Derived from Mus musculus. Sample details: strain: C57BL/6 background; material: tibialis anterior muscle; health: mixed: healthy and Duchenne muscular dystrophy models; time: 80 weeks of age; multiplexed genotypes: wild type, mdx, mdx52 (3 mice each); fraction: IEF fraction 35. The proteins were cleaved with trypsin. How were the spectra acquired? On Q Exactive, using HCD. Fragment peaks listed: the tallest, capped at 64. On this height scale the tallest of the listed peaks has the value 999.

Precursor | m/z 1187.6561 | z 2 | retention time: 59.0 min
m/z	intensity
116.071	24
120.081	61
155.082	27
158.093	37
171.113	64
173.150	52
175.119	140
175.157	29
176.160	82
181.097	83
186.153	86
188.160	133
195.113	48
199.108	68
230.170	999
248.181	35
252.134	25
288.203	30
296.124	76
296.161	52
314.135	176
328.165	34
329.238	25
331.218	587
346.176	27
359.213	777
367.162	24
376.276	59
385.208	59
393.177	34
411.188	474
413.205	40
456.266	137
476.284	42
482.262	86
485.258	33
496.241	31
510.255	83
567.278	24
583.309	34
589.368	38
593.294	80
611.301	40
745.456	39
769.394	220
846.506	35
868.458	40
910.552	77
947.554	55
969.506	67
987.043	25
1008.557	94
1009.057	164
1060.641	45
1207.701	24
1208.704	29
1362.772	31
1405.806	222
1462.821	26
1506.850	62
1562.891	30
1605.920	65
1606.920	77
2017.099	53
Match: [TMT6plex]-EPPTDVTPTFLTTGVLSTLR (high)
PTMs: a TMT 6/10/11-plex tag on the N-terminus; Chemical formula: C104[13C]4H177N24[15N]O34; Calculated mass: 2373.2994 Da; Intensity explained: 81%; Organism: Mus musculus; Measured neutral mass: 2373.298 Da
Identified fragments:
116.071	24	n/a
120.081	61	imm F
155.082	27	n/a
158.093	37	y1-NH3
171.113	64	int(PT-CO)
173.150	52	n/a
175.119	140	y1
175.157	29	n/a
176.160	82	n/a
181.097	83	int(PT-H2O)
186.153	86	n/a
188.160	133	n/a
195.113	48	int(PP)
199.108	68	int(PT)
230.170	999	tag ion
248.181	35	n/a
252.134	25	n/a
288.203	30	y2
296.124	76	int(PTD-H2O)
296.161	52	int(PPT)
314.135	176	int(PTD)
328.165	34	int(PTF-H2O)
329.238	25	n/a
331.218	587	a1
346.176	27	int(PTF)
359.213	777	b1
367.162	24	n/a
376.276	59	n/a
385.208	59	n/a
393.177	34	n/a
411.188	474	int(PPTD)
413.205	40	int(PTDV)
456.266	137	b2
476.284	42	y4
482.262	86	n/a
485.258	33	n/a
496.241	31	n/a
510.255	83	int(PPTDV)
567.278	24	n/a
583.309	34	n/a
589.368	38	y5
593.294	80	n/a
611.301	40	int(PPTDVT)
745.456	39	y7
769.394	220	b5
846.506	35	y8
868.458	40	b6
910.552	77	n/a
947.554	55	y9
969.506	67	b7
987.043	25	n/a
1008.557	94	y19++
1009.057	164	y19++ M+1
1060.641	45	y10
1207.701	24	y11
1208.704	29	y11 M+1
1362.772	31	n/a
1405.806	222	y13
1462.821	26	n/a
1506.850	62	y14
1562.891	30	n/a
1605.920	65	y15
1606.920	77	y15 M+1
2017.099	53	n/a